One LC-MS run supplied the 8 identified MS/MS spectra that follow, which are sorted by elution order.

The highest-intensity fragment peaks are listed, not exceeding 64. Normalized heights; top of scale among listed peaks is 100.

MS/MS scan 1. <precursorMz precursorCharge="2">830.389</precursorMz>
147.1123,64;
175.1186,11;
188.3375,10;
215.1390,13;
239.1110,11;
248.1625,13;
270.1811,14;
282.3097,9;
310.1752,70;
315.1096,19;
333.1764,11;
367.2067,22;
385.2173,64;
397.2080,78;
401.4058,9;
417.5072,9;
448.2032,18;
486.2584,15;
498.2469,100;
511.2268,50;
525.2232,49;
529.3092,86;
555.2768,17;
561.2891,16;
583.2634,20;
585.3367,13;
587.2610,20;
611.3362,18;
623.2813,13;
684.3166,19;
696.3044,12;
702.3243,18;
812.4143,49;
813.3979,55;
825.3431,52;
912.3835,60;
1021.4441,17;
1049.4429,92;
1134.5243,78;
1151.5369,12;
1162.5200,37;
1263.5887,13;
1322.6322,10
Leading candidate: YNRDFESHITSYK [near certain, 99%]
Peak annotations:
147.1123,64 [y1];
175.1186,11 [unassigned];
188.3375,10 [unassigned];
215.1390,13 [int IT];
239.1110,11 [unassigned];
248.1625,13 [unassigned];
270.1811,14 [unassigned];
282.3097,9 [unassigned];
310.1752,70 [y2];
315.1096,19 [unassigned];
333.1764,11 [unassigned];
367.2067,22 [unassigned];
385.2173,64 [unassigned];
397.2080,78 [y3];
401.4058,9 [unassigned];
417.5072,9 [unassigned];
448.2032,18 [unassigned];
486.2584,15 [unassigned];
498.2469,100 [y4];
511.2268,50 [unassigned];
525.2232,49 [b8^2+];
529.3092,86 [unassigned];
555.2768,17 [unassigned];
561.2891,16 [unassigned];
583.2634,20 [unassigned];
585.3367,13 [unassigned];
587.2610,20 [unassigned];
611.3362,18 [y5];
623.2813,13 [b10-18^2+];
684.3166,19 [unassigned];
696.3044,12 [b5];
702.3243,18 [unassigned];
812.4143,49 [unassigned];
813.3979,55 [unassigned];
825.3431,52 [b6];
912.3835,60 [b7];
1021.4441,17 [a8];
1049.4429,92 [b8];
1134.5243,78 [a9];
1151.5369,12 [unassigned];
1162.5200,37 [b9];
1263.5887,13 [b10];
1322.6322,10 [unassigned]

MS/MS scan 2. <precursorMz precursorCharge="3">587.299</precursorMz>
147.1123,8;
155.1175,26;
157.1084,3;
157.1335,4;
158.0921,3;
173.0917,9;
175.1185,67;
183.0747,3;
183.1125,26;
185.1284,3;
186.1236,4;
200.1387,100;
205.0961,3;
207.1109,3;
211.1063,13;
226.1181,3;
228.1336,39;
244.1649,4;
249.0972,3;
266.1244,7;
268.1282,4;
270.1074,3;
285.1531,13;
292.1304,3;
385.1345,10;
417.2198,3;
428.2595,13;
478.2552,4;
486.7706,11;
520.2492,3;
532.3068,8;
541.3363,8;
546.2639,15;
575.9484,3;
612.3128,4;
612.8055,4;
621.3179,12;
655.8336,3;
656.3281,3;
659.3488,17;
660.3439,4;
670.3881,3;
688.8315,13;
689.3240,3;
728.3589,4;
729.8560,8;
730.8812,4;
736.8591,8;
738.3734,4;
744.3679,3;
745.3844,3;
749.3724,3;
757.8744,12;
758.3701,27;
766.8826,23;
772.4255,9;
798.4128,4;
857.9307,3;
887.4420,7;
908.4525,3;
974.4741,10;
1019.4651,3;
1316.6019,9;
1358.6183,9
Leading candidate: NLGFSPGDREENIRR [very likely, 90%]
Peak annotations:
147.1123,8 [unassigned];
155.1175,26 [unassigned];
157.1084,3 [y1-18];
157.1335,4 [unassigned];
158.0921,3 [y1-17];
173.0917,9 [unassigned];
175.1185,67 [y1];
183.0747,3 [unassigned];
183.1125,26 [unassigned];
185.1284,3 [unassigned];
186.1236,4 [unassigned];
200.1387,100 [a2];
205.0961,3 [int GF];
207.1109,3 [unassigned];
211.1063,13 [b2-17];
226.1181,3 [unassigned];
228.1336,39 [b2];
244.1649,4 [unassigned];
249.0972,3 [unassigned];
266.1244,7 [unassigned];
268.1282,4 [b3-17];
270.1074,3 [int PGD];
285.1531,13 [b3];
292.1304,3 [int GFS];
385.1345,10 [unassigned];
417.2198,3 [unassigned];
428.2595,13 [unassigned];
478.2552,4 [y7-17^2+];
486.7706,11 [y7^2+];
520.2492,3 [unassigned];
532.3068,8 [unassigned];
541.3363,8 [unassigned];
546.2639,15 [unassigned];
575.9484,3 [unassigned];
612.3128,4 [y10-18^2+];
612.8055,4 [y10-17^2+];
621.3179,12 [y10^2+];
655.8336,3 [y11-18^2+];
656.3281,3 [y11-17^2+];
659.3488,17 [unassigned];
660.3439,4 [unassigned];
670.3881,3 [unassigned];
688.8315,13 [unassigned];
689.3240,3 [unassigned];
728.3589,4 [unassigned];
729.8560,8 [y12-17^2+];
730.8812,4 [unassigned];
736.8591,8 [unassigned];
738.3734,4 [y12^2+];
744.3679,3 [unassigned];
745.3844,3 [unassigned];
749.3724,3 [unassigned];
757.8744,12 [y13-18^2+];
758.3701,27 [y13-17^2+];
766.8826,23 [y13^2+];
772.4255,9 [unassigned];
798.4128,4 [y6-18];
857.9307,3 [unassigned];
887.4420,7 [unassigned];
908.4525,3 [unassigned];
974.4741,10 [unassigned];
1019.4651,3 [unassigned];
1316.6019,9 [b12];
1358.6183,9 [unassigned]

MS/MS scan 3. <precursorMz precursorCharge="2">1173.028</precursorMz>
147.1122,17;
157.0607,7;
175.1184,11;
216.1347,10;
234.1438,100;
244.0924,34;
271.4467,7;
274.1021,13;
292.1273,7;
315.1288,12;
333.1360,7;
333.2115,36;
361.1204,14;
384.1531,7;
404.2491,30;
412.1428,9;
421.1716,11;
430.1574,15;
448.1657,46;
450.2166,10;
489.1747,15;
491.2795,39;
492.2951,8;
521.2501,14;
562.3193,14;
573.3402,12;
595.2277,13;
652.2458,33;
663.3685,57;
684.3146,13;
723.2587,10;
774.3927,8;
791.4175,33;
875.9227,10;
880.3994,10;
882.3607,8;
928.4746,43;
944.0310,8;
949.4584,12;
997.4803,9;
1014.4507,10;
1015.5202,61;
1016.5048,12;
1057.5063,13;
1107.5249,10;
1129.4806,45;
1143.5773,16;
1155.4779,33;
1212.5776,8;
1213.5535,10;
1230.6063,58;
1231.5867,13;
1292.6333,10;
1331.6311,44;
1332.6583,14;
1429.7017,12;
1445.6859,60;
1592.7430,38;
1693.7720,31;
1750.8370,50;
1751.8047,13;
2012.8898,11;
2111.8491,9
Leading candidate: SSSADFGTFNTSQSHQTASAVSK [very likely, 90%]
Peak annotations:
147.1122,17 [y1];
157.0607,7 [b2-18];
175.1184,11 [unassigned];
216.1347,10 [y2-18];
234.1438,100 [y2];
244.0924,34 [b3-18];
271.4467,7 [unassigned];
274.1021,13 [int SAD];
292.1273,7 [unassigned];
315.1288,12 [b4-18];
333.1360,7 [b4];
333.2115,36 [y3];
361.1204,14 [unassigned];
384.1531,7 [unassigned];
404.2491,30 [y4];
412.1428,9 [unassigned];
421.1716,11 [int SADF];
430.1574,15 [b5-18];
448.1657,46 [b5];
450.2166,10 [unassigned];
489.1747,15 [unassigned];
491.2795,39 [y5];
492.2951,8 [unassigned];
521.2501,14 [unassigned];
562.3193,14 [y6];
573.3402,12 [unassigned];
595.2277,13 [b6];
652.2458,33 [b7];
663.3685,57 [y7];
684.3146,13 [unassigned];
723.2587,10 [unassigned];
774.3927,8 [y8-17];
791.4175,33 [y8];
875.9227,10 [y17^2+];
880.3994,10 [unassigned];
882.3607,8 [b9-18];
928.4746,43 [y9];
944.0310,8 [unassigned];
949.4584,12 [y18^2+];
997.4803,9 [unassigned];
1014.4507,10 [unassigned];
1015.5202,61 [y10];
1016.5048,12 [unassigned];
1057.5063,13 [unassigned];
1107.5249,10 [unassigned];
1129.4806,45 [unassigned];
1143.5773,16 [y11];
1155.4779,33 [unassigned];
1212.5776,8 [y12-18];
1213.5535,10 [unassigned];
1230.6063,58 [y12];
1231.5867,13 [unassigned];
1292.6333,10 [unassigned];
1331.6311,44 [y13];
1332.6583,14 [unassigned];
1429.7017,12 [unassigned];
1445.6859,60 [y14];
1592.7430,38 [y15];
1693.7720,31 [unassigned];
1750.8370,50 [y17];
1751.8047,13 [unassigned];
2012.8898,11 [b20];
2111.8491,9 [unassigned]

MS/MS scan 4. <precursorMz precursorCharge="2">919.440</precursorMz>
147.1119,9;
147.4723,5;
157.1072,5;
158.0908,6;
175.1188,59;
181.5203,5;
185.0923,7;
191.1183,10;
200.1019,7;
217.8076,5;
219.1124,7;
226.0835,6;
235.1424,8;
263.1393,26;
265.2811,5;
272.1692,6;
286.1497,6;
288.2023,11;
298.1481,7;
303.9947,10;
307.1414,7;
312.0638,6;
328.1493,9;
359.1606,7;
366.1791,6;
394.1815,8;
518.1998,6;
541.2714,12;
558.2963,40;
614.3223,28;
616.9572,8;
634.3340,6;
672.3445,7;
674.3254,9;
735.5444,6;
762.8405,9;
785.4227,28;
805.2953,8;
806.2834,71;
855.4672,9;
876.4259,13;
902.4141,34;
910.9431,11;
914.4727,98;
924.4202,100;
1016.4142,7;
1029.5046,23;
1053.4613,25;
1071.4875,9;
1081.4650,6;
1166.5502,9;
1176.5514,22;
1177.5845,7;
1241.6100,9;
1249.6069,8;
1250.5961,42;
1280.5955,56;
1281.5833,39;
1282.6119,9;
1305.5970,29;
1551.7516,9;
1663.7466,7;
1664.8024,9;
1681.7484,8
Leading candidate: AFTGREFDELNPSAQR [near certain, 99%]
Peak annotations:
147.1119,9 [unassigned];
147.4723,5 [unassigned];
157.1072,5 [y1-18];
158.0908,6 [y1-17];
175.1188,59 [y1];
181.5203,5 [unassigned];
185.0923,7 [int PS];
191.1183,10 [a2];
200.1019,7 [int AQ];
217.8076,5 [unassigned];
219.1124,7 [b2];
226.0835,6 [unassigned];
235.1424,8 [unassigned];
263.1393,26 [unassigned];
265.2811,5 [unassigned];
272.1692,6 [unassigned];
286.1497,6 [y2-17];
288.2023,11 [unassigned];
298.1481,7 [unassigned];
303.9947,10 [unassigned];
307.1414,7 [unassigned];
312.0638,6 [unassigned];
328.1493,9 [unassigned];
359.1606,7 [unassigned];
366.1791,6 [unassigned];
394.1815,8 [unassigned];
518.1998,6 [unassigned];
541.2714,12 [y5-17];
558.2963,40 [y5];
614.3223,28 [unassigned];
616.9572,8 [unassigned];
634.3340,6 [unassigned];
672.3445,7 [y6];
674.3254,9 [unassigned];
735.5444,6 [unassigned];
762.8405,9 [unassigned];
785.4227,28 [y7];
805.2953,8 [unassigned];
806.2834,71 [unassigned];
855.4672,9 [unassigned];
876.4259,13 [unassigned];
902.4141,34 [unassigned];
910.9431,11 [precursor-17^2+];
914.4727,98 [y8];
924.4202,100 [b8];
1016.4142,7 [unassigned];
1029.5046,23 [y9];
1053.4613,25 [b9];
1071.4875,9 [unassigned];
1081.4650,6 [unassigned];
1166.5502,9 [b10];
1176.5514,22 [y10];
1177.5845,7 [unassigned];
1241.6100,9 [unassigned];
1249.6069,8 [unassigned];
1250.5961,42 [unassigned];
1280.5955,56 [b11];
1281.5833,39 [unassigned];
1282.6119,9 [unassigned];
1305.5970,29 [y11];
1551.7516,9 [unassigned];
1663.7466,7 [b15];
1664.8024,9 [unassigned];
1681.7484,8 [unassigned]

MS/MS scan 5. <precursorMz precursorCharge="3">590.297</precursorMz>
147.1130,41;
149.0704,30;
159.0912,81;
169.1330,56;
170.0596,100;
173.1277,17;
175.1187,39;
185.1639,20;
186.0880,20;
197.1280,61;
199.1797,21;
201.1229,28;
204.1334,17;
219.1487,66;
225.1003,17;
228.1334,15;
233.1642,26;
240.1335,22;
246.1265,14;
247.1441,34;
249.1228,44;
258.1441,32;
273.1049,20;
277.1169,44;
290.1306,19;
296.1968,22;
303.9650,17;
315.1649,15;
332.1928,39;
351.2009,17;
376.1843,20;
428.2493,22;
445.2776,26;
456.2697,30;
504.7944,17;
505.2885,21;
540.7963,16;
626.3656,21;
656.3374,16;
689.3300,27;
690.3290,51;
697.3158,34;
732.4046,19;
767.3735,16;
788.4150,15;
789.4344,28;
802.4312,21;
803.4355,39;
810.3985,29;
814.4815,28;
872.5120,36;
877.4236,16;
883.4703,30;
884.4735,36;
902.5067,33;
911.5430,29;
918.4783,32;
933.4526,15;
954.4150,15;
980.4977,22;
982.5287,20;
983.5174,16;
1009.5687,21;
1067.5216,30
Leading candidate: WMEANQHSLNILGQK [very likely, 90%]
Peak annotations:
147.1130,41 [y1];
149.0704,30 [unassigned];
159.0912,81 [imm. W];
169.1330,56 [unassigned];
170.0596,100 [unassigned];
173.1277,17 [unassigned];
175.1187,39 [unassigned];
185.1639,20 [unassigned];
186.0880,20 [unassigned];
197.1280,61 [unassigned];
199.1797,21 [unassigned];
201.1229,28 [unassigned];
204.1334,17 [unassigned];
219.1487,66 [unassigned];
225.1003,17 [unassigned];
228.1334,15 [unassigned];
233.1642,26 [unassigned];
240.1335,22 [unassigned];
246.1265,14 [unassigned];
247.1441,34 [unassigned];
249.1228,44 [unassigned];
258.1441,32 [y2-17];
273.1049,20 [unassigned];
277.1169,44 [unassigned];
290.1306,19 [a2];
296.1968,22 [unassigned];
303.9650,17 [unassigned];
315.1649,15 [y3-17];
332.1928,39 [y3];
351.2009,17 [unassigned];
376.1843,20 [unassigned];
428.2493,22 [y4-17];
445.2776,26 [y4];
456.2697,30 [unassigned];
504.7944,17 [unassigned];
505.2885,21 [y9^2+];
540.7963,16 [unassigned];
626.3656,21 [unassigned];
656.3374,16 [unassigned];
689.3300,27 [unassigned];
690.3290,51 [unassigned];
697.3158,34 [unassigned];
732.4046,19 [unassigned];
767.3735,16 [unassigned];
788.4150,15 [unassigned];
789.4344,28 [unassigned];
802.4312,21 [unassigned];
803.4355,39 [unassigned];
810.3985,29 [unassigned];
814.4815,28 [unassigned];
872.5120,36 [y8];
877.4236,16 [unassigned];
883.4703,30 [unassigned];
884.4735,36 [unassigned];
902.5067,33 [unassigned];
911.5430,29 [unassigned];
918.4783,32 [unassigned];
933.4526,15 [unassigned];
954.4150,15 [unassigned];
980.4977,22 [unassigned];
982.5287,20 [unassigned];
983.5174,16 [unassigned];
1009.5687,21 [y9];
1067.5216,30 [unassigned]

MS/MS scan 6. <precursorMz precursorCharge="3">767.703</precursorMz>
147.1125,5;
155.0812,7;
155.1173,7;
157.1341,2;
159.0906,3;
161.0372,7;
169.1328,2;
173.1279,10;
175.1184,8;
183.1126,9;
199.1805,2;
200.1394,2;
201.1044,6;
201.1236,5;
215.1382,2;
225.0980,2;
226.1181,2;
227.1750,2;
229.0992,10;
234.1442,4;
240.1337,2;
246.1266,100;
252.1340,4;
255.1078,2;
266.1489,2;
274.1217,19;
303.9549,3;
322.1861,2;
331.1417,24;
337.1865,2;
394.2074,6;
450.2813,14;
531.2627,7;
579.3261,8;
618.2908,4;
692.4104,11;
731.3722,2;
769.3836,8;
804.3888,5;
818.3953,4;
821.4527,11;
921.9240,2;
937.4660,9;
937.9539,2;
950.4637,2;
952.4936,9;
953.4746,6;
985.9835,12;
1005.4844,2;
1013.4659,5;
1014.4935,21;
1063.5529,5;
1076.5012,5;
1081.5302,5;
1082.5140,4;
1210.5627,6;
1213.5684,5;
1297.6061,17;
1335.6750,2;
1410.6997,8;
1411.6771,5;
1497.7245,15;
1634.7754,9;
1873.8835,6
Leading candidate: C[+57.0215]LGPPAAHSLSEEMELEFRK [near certain, 99%]
Peak annotations:
147.1125,5 [y1];
155.0812,7 [int GP];
155.1173,7 [unassigned];
157.1341,2 [unassigned];
159.0906,3 [unassigned];
161.0372,7 [unassigned];
169.1328,2 [unassigned];
173.1279,10 [int SL-28];
175.1184,8 [unassigned];
183.1126,9 [int SL-18];
199.1805,2 [unassigned];
200.1394,2 [unassigned];
201.1044,6 [unassigned];
201.1236,5 [int SL];
215.1382,2 [unassigned];
225.0980,2 [int HS];
226.1181,2 [unassigned];
227.1750,2 [unassigned];
229.0992,10 [unassigned];
234.1442,4 [unassigned];
240.1337,2 [int PAA];
246.1266,100 [a2];
252.1340,4 [int GPP];
255.1078,2 [unassigned];
266.1489,2 [int PPA];
274.1217,19 [b2];
303.9549,3 [unassigned];
322.1861,2 [unassigned];
331.1417,24 [b3];
337.1865,2 [int PPAA];
394.2074,6 [unassigned];
450.2813,14 [y3];
531.2627,7 [unassigned];
579.3261,8 [y4];
618.2908,4 [unassigned];
692.4104,11 [y5];
731.3722,2 [unassigned];
769.3836,8 [unassigned];
804.3888,5 [b8];
818.3953,4 [unassigned];
821.4527,11 [y6];
921.9240,2 [unassigned];
937.4660,9 [y16^2+];
937.9539,2 [unassigned];
950.4637,2 [unassigned];
952.4936,9 [y7];
953.4746,6 [unassigned];
985.9835,12 [y17^2+];
1005.4844,2 [y18-18^2+];
1013.4659,5 [unassigned];
1014.4935,21 [y18^2+];
1063.5529,5 [unassigned];
1076.5012,5 [unassigned];
1081.5302,5 [y8];
1082.5140,4 [unassigned];
1210.5627,6 [y9];
1213.5684,5 [unassigned];
1297.6061,17 [y10];
1335.6750,2 [unassigned];
1410.6997,8 [y11];
1411.6771,5 [unassigned];
1497.7245,15 [y12];
1634.7754,9 [y13];
1873.8835,6 [y16]

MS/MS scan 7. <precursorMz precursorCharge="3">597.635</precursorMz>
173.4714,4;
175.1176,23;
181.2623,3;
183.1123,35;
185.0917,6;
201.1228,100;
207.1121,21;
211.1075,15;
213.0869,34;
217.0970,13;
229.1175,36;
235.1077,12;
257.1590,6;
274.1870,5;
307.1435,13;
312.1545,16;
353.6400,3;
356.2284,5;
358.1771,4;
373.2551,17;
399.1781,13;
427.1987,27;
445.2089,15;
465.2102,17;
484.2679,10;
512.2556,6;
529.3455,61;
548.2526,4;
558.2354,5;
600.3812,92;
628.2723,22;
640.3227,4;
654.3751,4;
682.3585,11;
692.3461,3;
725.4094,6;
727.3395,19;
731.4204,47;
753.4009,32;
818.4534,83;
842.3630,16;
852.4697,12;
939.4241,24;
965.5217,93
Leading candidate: GFGHIGIAVPDVYSAC[+57.0215]K [near certain, 99%]
Peak annotations:
173.4714,4 [unassigned];
175.1176,23 [unassigned];
181.2623,3 [unassigned];
183.1123,35 [unassigned];
185.0917,6 [unassigned];
201.1228,100 [unassigned];
207.1121,21 [unassigned];
211.1075,15 [unassigned];
213.0869,34 [unassigned];
217.0970,13 [unassigned];
229.1175,36 [unassigned];
235.1077,12 [unassigned];
257.1590,6 [unassigned];
274.1870,5 [unassigned];
307.1435,13 [y2];
312.1545,16 [unassigned];
353.6400,3 [unassigned];
356.2284,5 [unassigned];
358.1771,4 [unassigned];
373.2551,17 [unassigned];
399.1781,13 [b4];
427.1987,27 [unassigned];
445.2089,15 [unassigned];
465.2102,17 [y4];
484.2679,10 [a5];
512.2556,6 [b5];
529.3455,61 [unassigned];
548.2526,4 [unassigned];
558.2354,5 [unassigned];
600.3812,92 [unassigned];
628.2723,22 [y5];
640.3227,4 [y12^2+];
654.3751,4 [unassigned];
682.3585,11 [b7];
692.3461,3 [unassigned];
725.4094,6 [a8];
727.3395,19 [y6];
731.4204,47 [unassigned];
753.4009,32 [b8];
818.4534,83 [unassigned];
842.3630,16 [y7];
852.4697,12 [b9];
939.4241,24 [y8];
965.5217,93 [unassigned]

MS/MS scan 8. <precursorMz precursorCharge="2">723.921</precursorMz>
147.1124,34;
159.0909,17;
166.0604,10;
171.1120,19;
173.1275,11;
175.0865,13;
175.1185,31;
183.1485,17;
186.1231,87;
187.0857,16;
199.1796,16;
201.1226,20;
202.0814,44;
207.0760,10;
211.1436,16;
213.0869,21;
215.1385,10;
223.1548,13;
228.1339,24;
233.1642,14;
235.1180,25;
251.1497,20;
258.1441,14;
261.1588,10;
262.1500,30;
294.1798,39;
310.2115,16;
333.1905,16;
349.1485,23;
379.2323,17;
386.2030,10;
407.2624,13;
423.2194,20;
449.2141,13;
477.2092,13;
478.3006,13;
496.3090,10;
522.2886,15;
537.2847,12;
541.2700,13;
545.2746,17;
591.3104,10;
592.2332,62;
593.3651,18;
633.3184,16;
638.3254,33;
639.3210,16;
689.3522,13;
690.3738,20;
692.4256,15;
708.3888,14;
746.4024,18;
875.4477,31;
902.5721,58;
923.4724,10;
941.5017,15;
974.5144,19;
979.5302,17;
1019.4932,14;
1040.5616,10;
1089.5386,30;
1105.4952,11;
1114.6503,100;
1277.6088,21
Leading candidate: FGKPDPIVSVIFK [near certain, 99%]
Peak annotations:
147.1124,34 [y1];
159.0909,17 [unassigned];
166.0604,10 [unassigned];
171.1120,19 [unassigned];
173.1275,11 [unassigned];
175.0865,13 [unassigned];
175.1185,31 [unassigned];
183.1485,17 [unassigned];
186.1231,87 [unassigned];
187.0857,16 [b2-18];
199.1796,16 [unassigned];
201.1226,20 [unassigned];
202.0814,44 [unassigned];
207.0760,10 [unassigned];
211.1436,16 [unassigned];
213.0869,21 [unassigned];
215.1385,10 [unassigned];
223.1548,13 [unassigned];
228.1339,24 [unassigned];
233.1642,14 [unassigned];
235.1180,25 [unassigned];
251.1497,20 [unassigned];
258.1441,14 [unassigned];
261.1588,10 [unassigned];
262.1500,30 [unassigned];
294.1798,39 [y2];
310.2115,16 [int PIV];
333.1905,16 [b3];
349.1485,23 [unassigned];
379.2323,17 [unassigned];
386.2030,10 [unassigned];
407.2624,13 [y3];
423.2194,20 [int PDPI];
449.2141,13 [unassigned];
477.2092,13 [unassigned];
478.3006,13 [unassigned];
496.3090,10 [int PIVSV];
522.2886,15 [int PDPIV];
537.2847,12 [unassigned];
541.2700,13 [unassigned];
545.2746,17 [b5];
591.3104,10 [unassigned];
592.2332,62 [unassigned];
593.3651,18 [y5];
633.3184,16 [unassigned];
638.3254,33 [unassigned];
639.3210,16 [unassigned];
689.3522,13 [unassigned];
690.3738,20 [unassigned];
692.4256,15 [y6];
708.3888,14 [unassigned];
746.4024,18 [unassigned];
875.4477,31 [unassigned];
902.5721,58 [y8];
923.4724,10 [unassigned];
941.5017,15 [b9];
974.5144,19 [unassigned];
979.5302,17 [unassigned];
1019.4932,14 [unassigned];
1040.5616,10 [b10];
1089.5386,30 [unassigned];
1105.4952,11 [unassigned];
1114.6503,100 [y10];
1277.6088,21 [unassigned]

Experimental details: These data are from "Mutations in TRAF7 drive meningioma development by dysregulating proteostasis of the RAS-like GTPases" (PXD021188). The sample was obtained from Homo sapiens. Experimental condition: material: primary meningeal cells; extract: tryptic digest, total proteome. The enzyme used for digestion was trypsin. The spectra were recorded on Q Exactive HF.